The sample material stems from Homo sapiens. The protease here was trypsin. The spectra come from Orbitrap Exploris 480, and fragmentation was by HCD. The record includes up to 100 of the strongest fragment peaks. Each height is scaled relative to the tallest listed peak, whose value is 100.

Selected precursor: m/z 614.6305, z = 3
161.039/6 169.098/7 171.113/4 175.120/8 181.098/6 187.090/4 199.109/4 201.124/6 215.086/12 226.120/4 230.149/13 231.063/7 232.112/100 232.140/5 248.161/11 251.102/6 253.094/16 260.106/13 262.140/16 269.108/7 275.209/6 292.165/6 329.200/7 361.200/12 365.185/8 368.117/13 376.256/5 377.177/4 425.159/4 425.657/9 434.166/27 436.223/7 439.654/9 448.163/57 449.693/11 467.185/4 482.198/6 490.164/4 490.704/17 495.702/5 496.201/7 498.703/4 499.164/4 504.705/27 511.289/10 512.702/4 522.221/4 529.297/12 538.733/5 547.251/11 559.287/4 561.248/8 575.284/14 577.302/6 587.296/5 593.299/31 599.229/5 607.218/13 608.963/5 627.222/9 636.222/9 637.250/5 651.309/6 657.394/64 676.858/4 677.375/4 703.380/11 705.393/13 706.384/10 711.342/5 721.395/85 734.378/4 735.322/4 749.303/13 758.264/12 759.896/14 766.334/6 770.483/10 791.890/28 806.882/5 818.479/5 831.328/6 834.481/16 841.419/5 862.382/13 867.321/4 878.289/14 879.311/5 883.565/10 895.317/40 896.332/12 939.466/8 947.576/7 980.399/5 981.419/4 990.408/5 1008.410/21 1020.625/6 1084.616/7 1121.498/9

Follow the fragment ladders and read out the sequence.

The precursor ion (m/z 614.6305, charge 3+) has a neutral mass of 1840.870 Da.

The y-ion series, read from the C-terminus, with a start of 19.018 (water plus a proton):
y2 275.209: +256.191 = a gap consistent with K + K
y3 376.256: +101.047 = T
y ion 721.395: +345.139 = a gap that this step does not resolve
y ion 834.481: +113.086 = L/I
y ion 947.576: +113.095 = L/I
y ion 1084.616: +137.040 = H
Interval from the last y ion to the full peptide (MH+): 757.26 = a gap that this step does not resolve

Series: b; read from: N-terminus; start: a proton (1.007):
b2 260.106: +259.099 = a gap (could be C(+57.02) + V, or M + Q, in either order)
b4 490.164: +230.058 = a gap consistent with D + D
b5 627.222: +137.058 = H
b6 758.264: +131.042 = M
b7 895.317: +137.053 = H
b8 1008.410: +113.093 = L/I
b9 1121.498: +113.088 = L/I

The steps fix <259.099><230.058>HMHLL<345.139>T<256.191>, where a mass stands for residues that they leave open. L is written for L/I.

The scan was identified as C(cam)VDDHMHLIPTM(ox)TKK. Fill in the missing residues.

C(cam)V weighs 259.099, for the gap of 259.099.
DD weighs 230.054, for the gap of 230.058.
PTM(ox) weighs 345.136, for the gap of 345.139.
KK weighs 256.190, for the gap of 256.191.
The whole peptide comes to 1840.863 Da, against 1840.870 measured.

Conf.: 0.99
Annotation:
- 232.11: a2
- 721.40: y6
- 657.39: y6-CH4SO
- 448.16: b7^2+
- 895.32: b7
- 593.30: precursor-CH4SO^3+
- 791.89: y13^2+
- 504.71: b8^2+
- 1008.41: b8
- 834.48: y7
- 253.09: int DH
- 759.90: y13-CH4SO^2+
- 575.28: int PTM(ox)TK
- 230.15: int TK
- 260.11: b2
- 361.20: y6^2+
- 758.26: b6
- 703.38: y6-H2O
- 883.57: y8-CH4SO
- 770.48: y7-CH4SO
- 1121.50: b9
- 627.22: b5
- 561.25: b9^2+
- 231.06: int DD
- 1084.62: y9
- 329.20: y6-CH4SO^2+
- 269.11: int HM
- 947.58: y8
- 181.10: int PT-H2O
- 275.21: y2
- 1020.63: y9-CH4SO
- 376.26: y3
- 608.96: precursor-NH3^3+
- 841.42: y14^2+
- 599.23: a5
- 990.41: b8-H2O
- 495.70: b8-H2O^2+
- 867.32: a7
- 199.11: int PT
- 734.38: y12^2+
- 676.86: y11^2+
- 499.16: int DDHM
- 490.16: b4
- 171.11: int PT-CO